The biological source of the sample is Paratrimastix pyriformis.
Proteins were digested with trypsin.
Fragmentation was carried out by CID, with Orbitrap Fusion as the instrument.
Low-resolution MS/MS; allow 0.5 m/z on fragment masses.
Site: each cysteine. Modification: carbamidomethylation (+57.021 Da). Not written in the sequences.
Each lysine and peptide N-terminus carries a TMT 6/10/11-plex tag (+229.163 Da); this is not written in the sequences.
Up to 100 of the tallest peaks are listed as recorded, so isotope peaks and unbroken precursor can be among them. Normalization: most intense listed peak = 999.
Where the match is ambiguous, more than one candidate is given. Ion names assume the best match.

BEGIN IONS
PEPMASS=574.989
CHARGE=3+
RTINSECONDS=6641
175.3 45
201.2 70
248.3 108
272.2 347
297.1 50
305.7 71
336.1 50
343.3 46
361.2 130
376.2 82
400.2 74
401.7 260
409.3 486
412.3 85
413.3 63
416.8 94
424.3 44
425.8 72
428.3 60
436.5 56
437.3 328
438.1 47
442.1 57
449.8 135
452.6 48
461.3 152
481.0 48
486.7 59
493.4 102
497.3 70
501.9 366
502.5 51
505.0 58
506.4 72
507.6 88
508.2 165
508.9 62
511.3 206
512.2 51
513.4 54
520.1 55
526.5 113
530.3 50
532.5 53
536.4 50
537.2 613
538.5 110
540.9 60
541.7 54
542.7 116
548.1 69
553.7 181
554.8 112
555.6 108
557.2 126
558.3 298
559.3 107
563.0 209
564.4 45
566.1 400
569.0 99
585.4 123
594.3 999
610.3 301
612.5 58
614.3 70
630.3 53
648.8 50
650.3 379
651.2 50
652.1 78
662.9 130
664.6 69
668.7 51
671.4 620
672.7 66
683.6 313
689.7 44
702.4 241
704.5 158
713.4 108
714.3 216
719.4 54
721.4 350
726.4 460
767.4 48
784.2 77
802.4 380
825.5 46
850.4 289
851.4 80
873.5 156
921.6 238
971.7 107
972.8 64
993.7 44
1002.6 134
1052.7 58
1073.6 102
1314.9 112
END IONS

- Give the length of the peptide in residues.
  13 residues long.

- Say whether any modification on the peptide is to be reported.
  No.

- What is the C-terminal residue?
  Arginine (R).

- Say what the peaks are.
  272.2 [y2], 343.3 [b1], 361.2 [y6++], 401.7 [b5++], 409.3 [y3], 412.3 [b2-H2O], 416.8 [y7-H2O++], 425.8 [y7++], 428.3 [b6-H2O++], 437.3 [b6++], 461.3 [y8++], 501.9 [b7++], 526.5 [y9++], 530.3 [a3], 537.2 [y4], 558.3 [b3], 559.3 [b3 iso1], 569.0 [precursor-H2O+++], 594.3 [b9++], 648.8 [b10-H2O++], 650.3 [y5], 651.2 [y5 iso1], 671.4 [b4], 721.4 [y6], 726.4 [b11++], 802.4 [b5], 850.4 [y7], 851.4 [y7 iso1], 873.5 [b6], 1002.6 [b7], 1073.6 [b8]

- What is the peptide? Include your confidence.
    LSQLMAEALQHPR (99%)